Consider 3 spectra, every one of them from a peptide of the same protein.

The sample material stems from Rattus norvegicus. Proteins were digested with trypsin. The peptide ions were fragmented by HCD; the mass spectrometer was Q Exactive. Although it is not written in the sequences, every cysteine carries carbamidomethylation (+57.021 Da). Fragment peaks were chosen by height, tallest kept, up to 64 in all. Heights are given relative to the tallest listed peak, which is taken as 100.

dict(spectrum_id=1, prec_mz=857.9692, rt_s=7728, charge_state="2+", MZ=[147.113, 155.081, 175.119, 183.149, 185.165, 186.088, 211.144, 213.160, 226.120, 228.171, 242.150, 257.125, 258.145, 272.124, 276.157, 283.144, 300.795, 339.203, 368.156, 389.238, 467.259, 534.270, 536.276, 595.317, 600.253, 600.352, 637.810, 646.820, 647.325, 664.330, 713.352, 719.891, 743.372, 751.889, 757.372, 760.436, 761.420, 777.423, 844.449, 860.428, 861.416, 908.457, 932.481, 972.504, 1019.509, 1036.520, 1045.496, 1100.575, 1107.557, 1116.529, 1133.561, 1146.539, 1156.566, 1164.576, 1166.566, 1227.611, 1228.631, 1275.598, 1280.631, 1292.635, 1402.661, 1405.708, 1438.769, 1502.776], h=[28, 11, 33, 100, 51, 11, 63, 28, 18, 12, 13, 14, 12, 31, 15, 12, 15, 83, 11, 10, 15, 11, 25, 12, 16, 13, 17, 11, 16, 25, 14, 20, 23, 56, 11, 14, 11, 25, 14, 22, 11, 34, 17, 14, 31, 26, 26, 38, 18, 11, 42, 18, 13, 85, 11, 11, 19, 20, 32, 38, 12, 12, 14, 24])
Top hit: IVPLQGAQMLQM(ox)LEK
ID confidence: secure
Runners-up: none in contention
Peak assignments: 183.149 -> internal-PL-28; 1164.576 -> y10; 339.203 -> internal-PLQ; 211.144 -> internal-PL; 751.889 -> y13(2+); 185.165 -> a2; 1292.635 -> y11; 1100.575 -> y10-64; 908.457 -> y7; 147.113 -> y1; 213.160 -> b2; 1036.520 -> y8; 777.423 -> y6; 536.276 -> y4; 664.330 -> y5; 1502.776 -> y13; 743.372 -> y13-17(2+); 719.891 -> y13-64(2+); 1275.598 -> y11-17; 1228.631 -> y11-64; 1107.557 -> y9; 637.810 -> y11-18(2+); 647.325 -> y11(2+)+i; 467.259 -> internal-PLQGA; 276.157 -> y2; 1438.769 -> y13-64; 257.125 -> internal-QGA; 242.150 -> internal-LQ; 258.145 -> y2-18; 595.317 -> internal-PLQGAQ; 1405.708 -> y12; 646.820 -> y11(2+); 186.088 -> internal-QG; 389.238 -> y3
Looks chimeric with: GDVYFNSGDLLMIDR (2+), giving 175.119 -> y1; 272.124 -> b3; 534.270 -> y4; 760.436 -> y6; 932.481 -> y8; 1133.561 -> y10; 1280.631 -> y11

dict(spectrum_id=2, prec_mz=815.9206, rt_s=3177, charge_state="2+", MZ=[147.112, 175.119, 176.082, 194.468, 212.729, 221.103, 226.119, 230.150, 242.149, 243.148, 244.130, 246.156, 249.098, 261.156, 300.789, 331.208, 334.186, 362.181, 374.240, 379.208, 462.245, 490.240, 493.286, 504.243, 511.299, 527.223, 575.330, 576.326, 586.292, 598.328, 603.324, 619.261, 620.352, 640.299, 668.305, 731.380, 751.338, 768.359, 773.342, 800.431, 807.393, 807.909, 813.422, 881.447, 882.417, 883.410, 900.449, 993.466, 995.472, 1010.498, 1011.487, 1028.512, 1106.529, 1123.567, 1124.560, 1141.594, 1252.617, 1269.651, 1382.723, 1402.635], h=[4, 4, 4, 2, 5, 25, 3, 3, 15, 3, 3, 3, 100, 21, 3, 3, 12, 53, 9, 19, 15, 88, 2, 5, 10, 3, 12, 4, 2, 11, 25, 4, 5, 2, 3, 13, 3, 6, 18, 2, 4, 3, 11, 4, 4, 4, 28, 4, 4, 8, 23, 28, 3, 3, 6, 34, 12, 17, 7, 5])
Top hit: (pyro)-QHLQIQSSQSHLNK
ID confidence: secure
Runners-up: none in contention
Peak assignments: 249.098 -> b2; 490.240 -> b4; 362.181 -> b3; 1141.594 -> y10; 1028.512 -> y9; 900.449 -> y8; 221.103 -> a2; 603.324 -> b5; 1011.487 -> y9-17; 261.156 -> y2; 379.208 -> internal-HLQ; 1269.651 -> y11; 462.245 -> a4; 242.149 -> internal-LQ; 731.380 -> b6; 575.330 -> a5; 1252.617 -> y11-17; 334.186 -> a3; 813.422 -> y7; 598.328 -> y5; 511.299 -> y4; 374.240 -> y3; 1010.498 -> y9-18; 1382.723 -> y12; 1124.560 -> y10-17; 147.112 -> y1; 244.130 -> y2-17; 586.292 -> b5-17; 493.286 -> y4-18

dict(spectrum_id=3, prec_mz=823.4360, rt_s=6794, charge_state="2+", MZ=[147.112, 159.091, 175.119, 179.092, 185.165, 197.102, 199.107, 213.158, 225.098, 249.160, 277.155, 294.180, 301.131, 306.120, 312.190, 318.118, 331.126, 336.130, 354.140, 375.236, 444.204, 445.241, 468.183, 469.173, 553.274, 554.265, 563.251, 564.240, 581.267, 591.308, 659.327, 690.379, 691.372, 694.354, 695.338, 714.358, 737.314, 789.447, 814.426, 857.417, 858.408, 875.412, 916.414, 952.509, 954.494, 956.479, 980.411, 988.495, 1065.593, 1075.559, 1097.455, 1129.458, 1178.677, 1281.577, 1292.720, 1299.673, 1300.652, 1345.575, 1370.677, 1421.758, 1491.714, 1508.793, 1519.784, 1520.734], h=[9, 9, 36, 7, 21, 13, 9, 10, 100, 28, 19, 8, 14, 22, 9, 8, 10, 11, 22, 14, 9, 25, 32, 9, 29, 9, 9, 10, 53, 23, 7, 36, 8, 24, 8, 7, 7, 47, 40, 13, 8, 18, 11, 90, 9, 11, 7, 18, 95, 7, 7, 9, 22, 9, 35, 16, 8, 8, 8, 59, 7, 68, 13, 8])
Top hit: HSENILYVVSETVR
ID confidence: probable
Runners-up: none in contention
Peak assignments: 225.098 -> b2; 1065.593 -> y9; 952.509 -> y8; 1508.793 -> y13; 1421.758 -> y12; 581.267 -> b5; 789.447 -> y7; 814.426 -> parent-18(2+); 175.119 -> y1; 690.379 -> y6; 1292.720 -> y11; 468.183 -> b4; 553.274 -> a5; 694.354 -> b6; 591.308 -> y5; 1178.677 -> y10; 354.140 -> b3; 375.236 -> y3; 857.417 -> b7; 197.102 -> a2; 956.479 -> b8; 336.130 -> b3-18; 331.126 -> internal-SEN; 564.240 -> b5-17; 563.251 -> b5-18
Looks chimeric with: YIAPTILTDVDPNSK (2+), giving 147.112 -> y1; 277.155 -> b2; 445.241 -> b4; 875.412 -> y8; 988.495 -> y9; 1299.673 -> y12

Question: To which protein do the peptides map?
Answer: Glycine N-acyltransferase (Glyat, Q5PQT3).

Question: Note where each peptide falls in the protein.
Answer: IVPLQGAQMLQMLEK (2-16), QHLQIQSSQSHLNK (100-113), HSENILYVVSETVR (128-141).

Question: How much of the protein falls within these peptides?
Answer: Coverage 15% (43/296 residues).